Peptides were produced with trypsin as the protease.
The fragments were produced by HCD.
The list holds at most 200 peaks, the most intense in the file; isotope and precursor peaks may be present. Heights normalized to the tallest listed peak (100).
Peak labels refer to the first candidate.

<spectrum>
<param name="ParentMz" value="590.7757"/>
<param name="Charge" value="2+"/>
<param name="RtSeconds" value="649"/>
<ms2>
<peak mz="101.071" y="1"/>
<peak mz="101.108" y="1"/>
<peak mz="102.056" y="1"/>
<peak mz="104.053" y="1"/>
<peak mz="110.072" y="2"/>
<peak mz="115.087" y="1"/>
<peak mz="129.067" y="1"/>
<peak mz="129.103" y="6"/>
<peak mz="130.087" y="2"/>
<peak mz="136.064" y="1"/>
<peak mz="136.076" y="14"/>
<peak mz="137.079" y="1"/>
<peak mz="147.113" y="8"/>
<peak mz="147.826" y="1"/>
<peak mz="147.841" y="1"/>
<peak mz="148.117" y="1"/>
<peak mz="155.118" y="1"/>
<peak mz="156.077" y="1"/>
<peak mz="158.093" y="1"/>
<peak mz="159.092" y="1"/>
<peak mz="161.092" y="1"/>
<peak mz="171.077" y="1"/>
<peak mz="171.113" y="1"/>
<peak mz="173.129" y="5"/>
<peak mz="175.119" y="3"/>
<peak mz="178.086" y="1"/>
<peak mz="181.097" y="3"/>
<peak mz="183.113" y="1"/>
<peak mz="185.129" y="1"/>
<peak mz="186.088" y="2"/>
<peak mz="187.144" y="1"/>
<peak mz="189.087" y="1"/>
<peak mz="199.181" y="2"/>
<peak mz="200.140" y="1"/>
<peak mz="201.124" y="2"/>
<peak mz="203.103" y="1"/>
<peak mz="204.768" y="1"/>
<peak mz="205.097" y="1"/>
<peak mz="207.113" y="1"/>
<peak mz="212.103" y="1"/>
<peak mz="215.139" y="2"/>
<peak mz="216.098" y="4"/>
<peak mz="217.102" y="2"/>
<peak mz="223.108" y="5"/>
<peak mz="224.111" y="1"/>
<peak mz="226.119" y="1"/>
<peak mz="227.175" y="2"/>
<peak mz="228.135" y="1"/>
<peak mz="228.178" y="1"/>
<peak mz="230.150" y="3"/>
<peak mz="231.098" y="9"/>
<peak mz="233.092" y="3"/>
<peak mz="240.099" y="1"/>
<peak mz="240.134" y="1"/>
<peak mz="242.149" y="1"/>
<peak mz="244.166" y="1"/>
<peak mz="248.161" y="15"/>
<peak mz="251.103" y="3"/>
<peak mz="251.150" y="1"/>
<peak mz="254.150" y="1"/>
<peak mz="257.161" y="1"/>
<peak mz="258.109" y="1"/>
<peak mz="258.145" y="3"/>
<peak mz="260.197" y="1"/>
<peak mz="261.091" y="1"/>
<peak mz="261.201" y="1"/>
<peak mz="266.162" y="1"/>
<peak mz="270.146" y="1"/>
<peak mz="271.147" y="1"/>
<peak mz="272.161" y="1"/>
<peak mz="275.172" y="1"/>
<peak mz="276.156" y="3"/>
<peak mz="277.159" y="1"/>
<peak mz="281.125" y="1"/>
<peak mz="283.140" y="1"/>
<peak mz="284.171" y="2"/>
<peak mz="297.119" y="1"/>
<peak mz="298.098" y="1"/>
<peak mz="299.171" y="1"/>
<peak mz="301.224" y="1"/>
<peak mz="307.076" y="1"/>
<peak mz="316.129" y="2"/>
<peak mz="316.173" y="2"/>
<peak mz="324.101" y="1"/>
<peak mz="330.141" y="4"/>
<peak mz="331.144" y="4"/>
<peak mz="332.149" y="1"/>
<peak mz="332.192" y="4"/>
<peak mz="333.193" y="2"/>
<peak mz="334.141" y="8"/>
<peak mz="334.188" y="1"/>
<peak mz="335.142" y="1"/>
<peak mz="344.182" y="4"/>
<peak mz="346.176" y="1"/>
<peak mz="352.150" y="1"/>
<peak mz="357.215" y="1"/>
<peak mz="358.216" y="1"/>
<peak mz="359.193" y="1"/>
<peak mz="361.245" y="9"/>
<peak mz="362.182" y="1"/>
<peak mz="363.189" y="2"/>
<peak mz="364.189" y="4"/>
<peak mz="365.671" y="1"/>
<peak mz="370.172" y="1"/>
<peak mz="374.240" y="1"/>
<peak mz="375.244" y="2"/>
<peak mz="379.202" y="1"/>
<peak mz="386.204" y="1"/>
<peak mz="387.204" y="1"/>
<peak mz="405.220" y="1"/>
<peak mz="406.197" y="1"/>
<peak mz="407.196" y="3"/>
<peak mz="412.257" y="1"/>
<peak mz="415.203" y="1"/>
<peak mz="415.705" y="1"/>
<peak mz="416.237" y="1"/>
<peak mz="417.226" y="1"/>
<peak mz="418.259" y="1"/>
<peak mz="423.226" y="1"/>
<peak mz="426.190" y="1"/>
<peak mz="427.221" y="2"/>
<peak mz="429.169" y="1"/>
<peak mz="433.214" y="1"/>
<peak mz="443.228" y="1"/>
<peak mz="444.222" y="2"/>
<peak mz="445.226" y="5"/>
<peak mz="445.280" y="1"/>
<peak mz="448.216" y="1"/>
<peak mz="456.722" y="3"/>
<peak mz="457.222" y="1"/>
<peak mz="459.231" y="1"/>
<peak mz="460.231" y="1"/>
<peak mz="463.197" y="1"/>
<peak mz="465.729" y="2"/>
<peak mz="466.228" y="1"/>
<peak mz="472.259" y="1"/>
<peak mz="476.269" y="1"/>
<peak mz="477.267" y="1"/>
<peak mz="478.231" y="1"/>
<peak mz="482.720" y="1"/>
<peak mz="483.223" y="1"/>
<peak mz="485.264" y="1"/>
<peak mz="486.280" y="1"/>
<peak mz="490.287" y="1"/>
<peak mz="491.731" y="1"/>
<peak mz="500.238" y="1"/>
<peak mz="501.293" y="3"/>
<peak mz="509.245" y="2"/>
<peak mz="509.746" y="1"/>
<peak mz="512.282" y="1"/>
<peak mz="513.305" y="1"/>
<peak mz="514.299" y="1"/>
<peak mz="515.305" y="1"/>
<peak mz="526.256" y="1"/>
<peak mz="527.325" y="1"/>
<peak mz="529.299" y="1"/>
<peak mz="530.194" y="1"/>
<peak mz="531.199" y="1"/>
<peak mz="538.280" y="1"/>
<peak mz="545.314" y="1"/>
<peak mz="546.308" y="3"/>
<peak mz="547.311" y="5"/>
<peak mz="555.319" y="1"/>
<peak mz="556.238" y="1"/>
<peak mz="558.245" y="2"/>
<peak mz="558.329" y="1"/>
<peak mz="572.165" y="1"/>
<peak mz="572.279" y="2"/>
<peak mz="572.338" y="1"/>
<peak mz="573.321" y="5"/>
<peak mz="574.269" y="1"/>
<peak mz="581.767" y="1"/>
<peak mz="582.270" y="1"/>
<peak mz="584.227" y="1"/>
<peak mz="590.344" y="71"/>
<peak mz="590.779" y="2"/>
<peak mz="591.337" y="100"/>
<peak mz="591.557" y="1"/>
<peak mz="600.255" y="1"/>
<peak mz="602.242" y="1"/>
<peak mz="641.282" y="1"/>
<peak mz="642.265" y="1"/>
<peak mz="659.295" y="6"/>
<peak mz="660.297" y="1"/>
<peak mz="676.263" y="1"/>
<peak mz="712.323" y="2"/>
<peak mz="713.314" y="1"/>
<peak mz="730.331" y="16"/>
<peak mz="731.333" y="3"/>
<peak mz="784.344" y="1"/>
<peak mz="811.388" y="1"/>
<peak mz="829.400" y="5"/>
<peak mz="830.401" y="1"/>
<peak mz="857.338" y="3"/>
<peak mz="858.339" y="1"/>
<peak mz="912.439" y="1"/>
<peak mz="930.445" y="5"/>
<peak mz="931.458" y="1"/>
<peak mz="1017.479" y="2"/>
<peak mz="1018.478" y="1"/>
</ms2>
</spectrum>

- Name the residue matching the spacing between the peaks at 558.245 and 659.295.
  Subtraction gives 101.050, which matches the residue mass of threonine (T) (101.048).

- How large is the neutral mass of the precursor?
  1179.537 Da, the result of (m/z minus 1.00728) times 2.

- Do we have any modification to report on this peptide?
  Yes: carbamidomethylation on C8.

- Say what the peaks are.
  147.113 y1, 284.171 y2, 558.245 y4, 659.295 y5, 730.331 y6, 365.671 y6²⁺, 829.400 y7, 415.203 y7²⁺, 930.445 y8, 465.729 y8²⁺, 1017.479 y9, 509.245 y9²⁺, 251.103 b2, 352.150 b3, 129.103 y1-H2O, 130.087 y1-NH3, 266.162 y2-H2O, 426.190 y3-H2O, 641.282 y5-H2O, 642.265 y5-NH3, 712.323 y6-H2O, 811.388 y7-H2O, 406.197 y7-H2O²⁺, 912.439 y8-H2O, 456.722 y8-H2O²⁺, 500.238 y9-H2O²⁺, 233.092 b2-H2O, 334.141 b3-H2O, 433.214 b4-H2O, 223.108 a2, 581.767 prec-H2O²⁺, 590.779 prec²⁺, 254.150 int. TVA-H2O, 272.161 int. TVA, 359.193 int. STVA, 386.204 int. VATN, 101.108 imm. K, 110.072 imm. H, 136.076 imm. Y, 137.079 imm. Y iso1, 148.117 y1 iso1, 224.111 a2 iso1, 335.142 b3-H2O iso1, 415.705 y7²⁺ iso1, 457.222 y8-H2O²⁺ iso1, 466.228 y8²⁺ iso1, 509.746 y9²⁺ iso1, 582.270 prec-H2O²⁺ iso1, 660.297 y5 iso1, 731.333 y6 iso1, 830.401 y7 iso1, 1018.478 y9 iso1

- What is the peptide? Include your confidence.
  - YSTVATNC(+57.02)HK (confidence 99%)

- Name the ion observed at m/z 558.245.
  Identity of m/z 558.245: y4 - the last 4 residues (NCHK), charge 1+.